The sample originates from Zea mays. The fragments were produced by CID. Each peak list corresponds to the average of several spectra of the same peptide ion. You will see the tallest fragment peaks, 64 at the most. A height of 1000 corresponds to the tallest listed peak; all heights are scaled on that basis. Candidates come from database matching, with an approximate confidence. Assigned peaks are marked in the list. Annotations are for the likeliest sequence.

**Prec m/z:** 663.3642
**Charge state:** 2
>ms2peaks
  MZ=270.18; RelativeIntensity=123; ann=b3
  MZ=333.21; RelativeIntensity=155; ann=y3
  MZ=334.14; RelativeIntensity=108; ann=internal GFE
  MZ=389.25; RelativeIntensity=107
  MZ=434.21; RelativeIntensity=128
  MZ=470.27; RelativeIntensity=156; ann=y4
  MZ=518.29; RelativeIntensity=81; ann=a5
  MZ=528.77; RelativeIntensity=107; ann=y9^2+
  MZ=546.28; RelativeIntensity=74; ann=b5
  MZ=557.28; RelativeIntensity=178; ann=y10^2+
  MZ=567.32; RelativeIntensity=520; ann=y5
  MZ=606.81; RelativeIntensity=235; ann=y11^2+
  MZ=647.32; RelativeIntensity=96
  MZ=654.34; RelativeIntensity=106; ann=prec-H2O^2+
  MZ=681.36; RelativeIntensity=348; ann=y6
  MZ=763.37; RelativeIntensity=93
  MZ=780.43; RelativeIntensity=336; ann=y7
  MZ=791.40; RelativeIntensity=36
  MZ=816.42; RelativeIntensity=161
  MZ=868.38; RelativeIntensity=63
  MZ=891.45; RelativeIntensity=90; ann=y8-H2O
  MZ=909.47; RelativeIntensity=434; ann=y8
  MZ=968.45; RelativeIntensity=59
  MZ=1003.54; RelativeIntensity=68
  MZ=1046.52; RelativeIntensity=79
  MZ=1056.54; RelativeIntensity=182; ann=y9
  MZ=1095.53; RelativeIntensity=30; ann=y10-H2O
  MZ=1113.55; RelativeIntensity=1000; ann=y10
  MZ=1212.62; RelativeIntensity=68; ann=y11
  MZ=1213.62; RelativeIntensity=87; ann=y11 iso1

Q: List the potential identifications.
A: IVGFEVNPHSVK (99%)

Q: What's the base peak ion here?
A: m/z 1113.55, ion y10, the last 10 residues (GFEVNPHSVK), charge 1+.

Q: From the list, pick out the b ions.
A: b3 and b5.

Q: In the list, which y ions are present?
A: y3, y4, y5, y6, y7, y8, y9, y10 and y11.